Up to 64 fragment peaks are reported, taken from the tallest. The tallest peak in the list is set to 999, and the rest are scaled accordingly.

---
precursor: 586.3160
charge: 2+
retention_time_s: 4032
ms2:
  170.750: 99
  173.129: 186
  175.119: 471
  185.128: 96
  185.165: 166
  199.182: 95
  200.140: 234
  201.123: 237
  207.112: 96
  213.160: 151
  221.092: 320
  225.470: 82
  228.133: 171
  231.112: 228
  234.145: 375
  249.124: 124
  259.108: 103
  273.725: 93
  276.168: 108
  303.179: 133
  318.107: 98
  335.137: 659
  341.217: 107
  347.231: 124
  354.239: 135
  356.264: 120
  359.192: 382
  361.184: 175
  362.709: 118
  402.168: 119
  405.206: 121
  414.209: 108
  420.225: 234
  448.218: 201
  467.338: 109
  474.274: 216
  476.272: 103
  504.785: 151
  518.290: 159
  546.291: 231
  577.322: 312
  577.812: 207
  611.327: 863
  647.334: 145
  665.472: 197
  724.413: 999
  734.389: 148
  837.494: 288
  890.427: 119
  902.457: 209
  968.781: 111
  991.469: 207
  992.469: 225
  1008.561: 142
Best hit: YGNIIHLGER (secure)
Calculated mass: 1170.6146 Da
Mass error: +2.5 ppm
Bond coverage: 7 of 9
From protein: Biotin carboxylase (accC2, O67449)
Protein positions: 217-226
Protein's organism: Aquifex aeolicus
Neutral mass: 1170.617 Da
Interpreted peaks: 175.119 = y1 | 361.184 = y3 | 611.327 = y5 | 724.413 = y6 | 362.709 = y6(2+) | 837.494 = y7 | 476.272 = y8(2+) | 1008.561 = y9 | 504.785 = y9(2+) | 221.092 = b2 | 335.137 = b3 | 448.218 = b4 | 318.107 = b3-17 | 420.225 = a4 | 200.140 = int. NI-28 | 228.133 = int. NI | 341.217 = int. NII

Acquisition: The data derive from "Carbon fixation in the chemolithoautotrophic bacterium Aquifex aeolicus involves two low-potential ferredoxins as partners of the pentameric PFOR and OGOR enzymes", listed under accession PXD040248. Sample: Aquifex aeolicus. The sample: strain: VF5; material: cells; medium: SME mineral medium with thiosulfate under H2/CO2; time: late exponential phase; extract: total protein extract (5% SDS), S-Trap digestion. The proteins underwent trypsin digestion. Recorded with HCD fragmentation (instrument: Q Exactive).